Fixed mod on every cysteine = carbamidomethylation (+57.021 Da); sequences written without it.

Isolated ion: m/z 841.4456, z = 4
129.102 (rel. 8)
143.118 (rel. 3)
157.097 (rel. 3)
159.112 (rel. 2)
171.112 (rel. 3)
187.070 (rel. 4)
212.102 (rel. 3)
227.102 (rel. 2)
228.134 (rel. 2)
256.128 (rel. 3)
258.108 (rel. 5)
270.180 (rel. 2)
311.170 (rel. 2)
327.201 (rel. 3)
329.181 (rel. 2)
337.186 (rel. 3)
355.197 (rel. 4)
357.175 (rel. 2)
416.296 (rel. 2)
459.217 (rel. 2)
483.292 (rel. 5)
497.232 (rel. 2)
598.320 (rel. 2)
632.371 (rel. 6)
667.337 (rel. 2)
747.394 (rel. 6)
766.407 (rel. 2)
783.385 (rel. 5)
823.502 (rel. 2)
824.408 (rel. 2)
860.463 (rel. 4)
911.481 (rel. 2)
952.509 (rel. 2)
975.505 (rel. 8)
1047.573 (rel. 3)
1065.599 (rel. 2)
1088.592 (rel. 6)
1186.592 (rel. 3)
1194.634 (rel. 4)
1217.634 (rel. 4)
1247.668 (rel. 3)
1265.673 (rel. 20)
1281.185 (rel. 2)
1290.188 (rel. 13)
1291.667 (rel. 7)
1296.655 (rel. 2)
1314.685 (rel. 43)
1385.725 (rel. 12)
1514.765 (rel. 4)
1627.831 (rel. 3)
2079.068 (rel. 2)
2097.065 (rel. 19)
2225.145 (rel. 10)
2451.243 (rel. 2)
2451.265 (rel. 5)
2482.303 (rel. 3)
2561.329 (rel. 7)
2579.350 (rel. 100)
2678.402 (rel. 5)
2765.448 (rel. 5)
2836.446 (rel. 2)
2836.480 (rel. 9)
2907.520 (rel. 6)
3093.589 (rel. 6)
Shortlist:
1) VGLGEAASVPGTVKPEDKLEAPELDLDSELRK, probability 99%
PTMs: none | Calculated mass: 3361.7617 Da | Precursor mass error: -2.5 ppm | Matched intensity: 81% | Source protein: Titin (Ttn, A2ASS6) | Position in protein: 25790-25821 | Organism: Mus musculus | Precursor neutral mass: 3361.753 Da
Marked peaks: {"129.10": "a2", "143.12": "int(GL-CO)", "157.10": "b2", "171.11": "int(GL)", "187.07": "int(GE)", "227.10": "int(PE)", "228.13": "int(GLG)", "256.13": "int(PGT)", "258.11": "int(GEA)", "270.18": "b3", "327.20": "b4", "329.18": "int(AASV)", "337.19": "int(KPE-H2O)", "355.20": "int(KPE)", "357.18": "int(GLGE)", "416.30": "y3", "483.29": "int(PGTVK)", "598.32": "b7", "632.37": "y5", "667.34": "y17 3+", "747.39": "y6", "766.41": "b9-H2O", "975.51": "y8", "1088.59": "y9", "1194.63": "b24 2+", "1217.63": "y10", "1290.19": "y23 2+", "1314.69": "y11", "1385.73": "y12", "1514.77": "y13", "2079.07": "y18-H2O", "2097.07": "y18", "2225.15": "y19", "2482.30": "y22", "2561.33": "y23-H2O", "2579.35": "y23", "2678.40": "y24", "2765.45": "y25", "2836.48": "y26", "2907.52": "y27", "3093.59": "y29"}

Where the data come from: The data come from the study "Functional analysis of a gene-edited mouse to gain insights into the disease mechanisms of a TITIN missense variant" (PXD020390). The sample material stems from Mus musculus. Recorded for this sample: material: heart. Digest: trypsin. Instrument | Q Exactive.